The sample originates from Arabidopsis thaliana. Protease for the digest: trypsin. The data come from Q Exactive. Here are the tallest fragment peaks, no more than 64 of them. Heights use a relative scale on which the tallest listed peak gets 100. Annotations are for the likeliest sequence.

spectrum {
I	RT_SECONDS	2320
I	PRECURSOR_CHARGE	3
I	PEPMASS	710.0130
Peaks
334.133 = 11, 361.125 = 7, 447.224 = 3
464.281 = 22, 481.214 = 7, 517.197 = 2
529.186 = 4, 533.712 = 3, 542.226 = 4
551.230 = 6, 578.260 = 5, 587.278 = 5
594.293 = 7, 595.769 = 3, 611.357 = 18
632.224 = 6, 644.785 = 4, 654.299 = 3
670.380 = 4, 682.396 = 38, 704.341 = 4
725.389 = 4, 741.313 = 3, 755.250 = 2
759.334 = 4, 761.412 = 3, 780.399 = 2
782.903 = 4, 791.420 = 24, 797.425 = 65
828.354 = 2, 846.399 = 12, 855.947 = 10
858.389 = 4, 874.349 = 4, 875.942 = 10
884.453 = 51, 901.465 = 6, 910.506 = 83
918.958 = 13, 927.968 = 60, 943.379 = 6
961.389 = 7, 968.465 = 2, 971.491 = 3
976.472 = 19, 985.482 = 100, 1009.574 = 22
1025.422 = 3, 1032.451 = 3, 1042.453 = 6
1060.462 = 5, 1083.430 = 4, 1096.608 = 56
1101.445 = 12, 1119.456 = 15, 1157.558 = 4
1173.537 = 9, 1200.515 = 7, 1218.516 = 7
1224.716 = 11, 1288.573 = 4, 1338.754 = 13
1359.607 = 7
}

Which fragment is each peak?
ion	m/z
y4	464.281
y5	611.357
y6	682.396
y7	797.425
y8	910.506
y9	1009.574
y10	1096.608
y11	1224.716
y12	1338.754
y14 2+	791.420
y15 2+	855.947
y16 2+	884.453
y17 2+	927.968
y18 2+	985.482
b11	1119.456
b12	1218.516
b15 2+	759.334
y7-NH3	780.399
y13-H2O 2+	725.389
y14-NH3 2+	782.903
y16-NH3 2+	875.942
y17-H2O 2+	918.958
y18-H2O 2+	976.472
b6-H2O	529.186
b11-H2O	1101.445
b11-H2O 2+	551.230
b12-H2O	1200.515
precursor-NH3 3+	704.341
int LDAF	447.224
int DAFF	481.214

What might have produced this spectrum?
GTDSGENENKSVLDAFFLGK
Est. probability: 99%